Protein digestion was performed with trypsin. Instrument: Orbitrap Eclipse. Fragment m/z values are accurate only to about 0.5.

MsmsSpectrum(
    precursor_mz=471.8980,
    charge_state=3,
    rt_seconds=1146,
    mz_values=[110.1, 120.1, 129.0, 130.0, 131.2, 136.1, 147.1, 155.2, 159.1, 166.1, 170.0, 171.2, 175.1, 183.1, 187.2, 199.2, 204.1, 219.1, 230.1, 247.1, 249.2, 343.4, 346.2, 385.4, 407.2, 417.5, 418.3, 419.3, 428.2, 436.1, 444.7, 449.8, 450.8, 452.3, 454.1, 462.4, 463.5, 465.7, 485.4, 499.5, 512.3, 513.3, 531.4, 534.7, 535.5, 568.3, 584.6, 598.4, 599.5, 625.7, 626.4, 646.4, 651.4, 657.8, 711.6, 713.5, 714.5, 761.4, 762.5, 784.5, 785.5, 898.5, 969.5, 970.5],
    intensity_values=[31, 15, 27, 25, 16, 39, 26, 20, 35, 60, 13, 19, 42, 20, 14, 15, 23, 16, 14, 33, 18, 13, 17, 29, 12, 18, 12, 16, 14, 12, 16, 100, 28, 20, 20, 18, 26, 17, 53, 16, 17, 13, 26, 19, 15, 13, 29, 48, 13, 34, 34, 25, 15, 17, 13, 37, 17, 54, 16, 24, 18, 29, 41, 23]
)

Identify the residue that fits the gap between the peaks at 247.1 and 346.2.
gap=99.1; residue=valine (V); residue mass=99.1

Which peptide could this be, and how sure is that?
#1 VM(ox)VVAHDDNIER, 0.99

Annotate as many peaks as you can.
449.8 [y7^2+]; 761.4 [y6]; 485.4 [y8^2+]; 175.1 [y1]; 969.5 [y8]; 247.1 [b2]; 110.1 [imm(H)]; 584.6 [y10^2+]; 898.5 [y7]; 531.4 [y4]; 646.4 [y5]; 970.5 [y8 isotope]; 534.7 [y9^2+]; 657.8 [y11^2+]; 346.2 [b3]; 219.1 [a2]; 499.5 [b9^2+]; 762.5 [y6 isotope]

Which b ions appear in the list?
b2, b3 and b9.